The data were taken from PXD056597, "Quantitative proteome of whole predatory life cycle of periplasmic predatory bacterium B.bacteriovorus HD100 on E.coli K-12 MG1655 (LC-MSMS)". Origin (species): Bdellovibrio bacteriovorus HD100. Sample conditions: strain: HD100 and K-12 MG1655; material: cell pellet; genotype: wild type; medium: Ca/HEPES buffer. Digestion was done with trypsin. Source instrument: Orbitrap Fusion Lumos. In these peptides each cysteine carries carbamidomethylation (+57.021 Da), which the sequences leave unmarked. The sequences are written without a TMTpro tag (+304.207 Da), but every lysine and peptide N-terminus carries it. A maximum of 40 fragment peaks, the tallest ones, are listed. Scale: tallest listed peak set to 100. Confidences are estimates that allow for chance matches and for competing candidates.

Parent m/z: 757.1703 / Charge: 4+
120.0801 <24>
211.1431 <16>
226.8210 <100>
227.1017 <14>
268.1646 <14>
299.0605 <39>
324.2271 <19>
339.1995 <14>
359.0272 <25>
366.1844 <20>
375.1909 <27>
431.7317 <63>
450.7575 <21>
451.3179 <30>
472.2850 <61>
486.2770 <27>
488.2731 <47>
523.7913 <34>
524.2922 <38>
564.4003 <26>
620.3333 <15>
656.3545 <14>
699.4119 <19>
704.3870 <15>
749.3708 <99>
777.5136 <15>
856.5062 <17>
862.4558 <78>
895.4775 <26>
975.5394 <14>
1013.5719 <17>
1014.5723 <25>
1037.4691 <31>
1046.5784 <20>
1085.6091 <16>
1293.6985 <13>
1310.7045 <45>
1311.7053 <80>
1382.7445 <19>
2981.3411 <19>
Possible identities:
#1 GGNSELLAFAGPLLAPEAGTGVNIPLSR, probability 0.90
Elemental formula: C129[13C]7H222N34[15N]2O41 | Calculated monoisotopic mass: 3024.6569 Da | Precursor error: -1.6 ppm | Matched intensity: 35% | Neutral mass: 3024.652 Da | Order not fixed by the main ion series: G1-S4, F9-A15, P16-A18, G19-V22, N23-I24, P25-R28
Matched peaks:
120.08 → imm. F
268.16 → int GPL
324.23 → int PLL
339.20 → int AGPL
472.29 → y4
620.33 → b4
699.41 → y6
749.37 → b5
862.46 → b6
975.54 → b7
1013.57 → y10
1046.58 → b8
1310.70 → y13